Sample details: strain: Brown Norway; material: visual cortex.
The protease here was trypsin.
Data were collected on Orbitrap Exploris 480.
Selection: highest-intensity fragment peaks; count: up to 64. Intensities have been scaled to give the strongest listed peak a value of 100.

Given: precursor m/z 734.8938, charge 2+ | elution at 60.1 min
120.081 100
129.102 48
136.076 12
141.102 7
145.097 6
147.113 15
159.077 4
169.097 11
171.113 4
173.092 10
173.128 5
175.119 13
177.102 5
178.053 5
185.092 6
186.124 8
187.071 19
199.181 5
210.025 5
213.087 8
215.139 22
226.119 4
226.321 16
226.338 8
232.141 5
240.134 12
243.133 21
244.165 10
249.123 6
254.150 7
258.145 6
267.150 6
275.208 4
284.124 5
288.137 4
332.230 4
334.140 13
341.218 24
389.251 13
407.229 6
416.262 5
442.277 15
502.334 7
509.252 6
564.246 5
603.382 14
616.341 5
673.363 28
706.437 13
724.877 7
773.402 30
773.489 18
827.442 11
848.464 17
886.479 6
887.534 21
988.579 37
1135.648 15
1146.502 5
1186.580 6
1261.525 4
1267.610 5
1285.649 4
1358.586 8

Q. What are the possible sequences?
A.
* EGFFTNGLTLGGKK (99%)

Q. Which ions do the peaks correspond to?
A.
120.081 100 Imm-F
129.102 48 y1-H2O
136.076 12 n/a
141.102 7 n/a
145.097 6 n/a
147.113 15 y1
159.077 4 a2
169.097 11 n/a
171.113 4 n/a
173.092 10 n/a
173.128 5 n/a
175.119 13 n/a
177.102 5 n/a
178.053 5 n/a
185.092 6 n/a
186.124 8 n/a
187.071 19 b2
199.181 5 n/a
210.025 5 n/a
213.087 8 n/a
215.139 22 n/a
226.119 4 n/a
226.321 16 n/a
226.338 8 n/a
232.141 5 n/a
240.134 12 n/a
243.133 21 n/a
244.165 10 n/a
249.123 6 n/a
254.150 7 n/a
258.145 6 n/a
267.150 6 n/a
275.208 4 y2
284.124 5 n/a
288.137 4 n/a
332.230 4 y3
334.140 13 b3
341.218 24 n/a
389.251 13 y4
407.229 6 n/a
416.262 5 n/a
442.277 15 n/a
502.334 7 y5
509.252 6 n/a
564.246 5 b5-H2O
603.382 14 y6
616.341 5 n/a
673.363 28 n/a
706.437 13 n/a
724.877 7 n/a
773.402 30 n/a
773.489 18 y8
827.442 11 n/a
848.464 17 n/a
886.479 6 n/a
887.534 21 y9
988.579 37 y10
1135.648 15 y11
1146.502 5 n/a
1186.580 6 n/a
1261.525 4 n/a
1267.610 5 n/a
1285.649 4 n/a
1358.586 8 n/a